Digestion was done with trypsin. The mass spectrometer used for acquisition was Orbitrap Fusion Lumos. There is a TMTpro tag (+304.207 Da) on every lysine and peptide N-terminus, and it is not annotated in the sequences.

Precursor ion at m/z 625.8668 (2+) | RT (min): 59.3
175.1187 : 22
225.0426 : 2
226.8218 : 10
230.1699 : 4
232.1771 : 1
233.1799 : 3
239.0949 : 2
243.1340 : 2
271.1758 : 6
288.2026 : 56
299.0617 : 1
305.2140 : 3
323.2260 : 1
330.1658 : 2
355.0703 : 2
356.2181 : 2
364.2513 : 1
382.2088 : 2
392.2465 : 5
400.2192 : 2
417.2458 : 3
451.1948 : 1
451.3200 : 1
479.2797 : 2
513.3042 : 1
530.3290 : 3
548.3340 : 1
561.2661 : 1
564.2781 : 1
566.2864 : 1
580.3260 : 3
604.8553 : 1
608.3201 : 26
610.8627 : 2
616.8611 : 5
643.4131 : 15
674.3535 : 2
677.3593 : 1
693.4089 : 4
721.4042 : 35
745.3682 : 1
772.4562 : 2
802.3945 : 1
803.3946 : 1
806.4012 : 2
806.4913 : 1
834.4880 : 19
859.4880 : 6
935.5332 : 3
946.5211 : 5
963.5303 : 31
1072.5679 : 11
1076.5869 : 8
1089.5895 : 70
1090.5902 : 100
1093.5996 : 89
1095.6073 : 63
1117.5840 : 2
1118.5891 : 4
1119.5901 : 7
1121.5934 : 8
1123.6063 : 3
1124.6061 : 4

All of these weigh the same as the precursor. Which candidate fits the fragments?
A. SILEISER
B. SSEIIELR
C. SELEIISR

Answer: B
Compare the matched b and y ions: 3 for A, 13 for B and 3 for C.

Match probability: 99%
Ion assignments: 175.1187 is y1 | 288.2026 is y2 | 417.2458 is y3 | 530.3290 is y4 | 643.4131 is y5 | 772.4562 is y6 | 859.4880 is y7 | 392.2465 is b1 | 479.2797 is b2 | 608.3201 is b3 | 721.4042 is b4 | 834.4880 is b5 | 963.5303 is b6 | 271.1758 is y2-NH3 | 400.2192 is y3-NH3 | 513.3042 is y4-NH3 | 364.2513 is a1 | 580.3260 is a3 | 693.4089 is a4 | 806.4913 is a5 | 935.5332 is a6 | 616.8611 is p-H2O 2+ | 330.1658 is internal SEI | 356.2181 is internal EII | 305.2140 is tag ion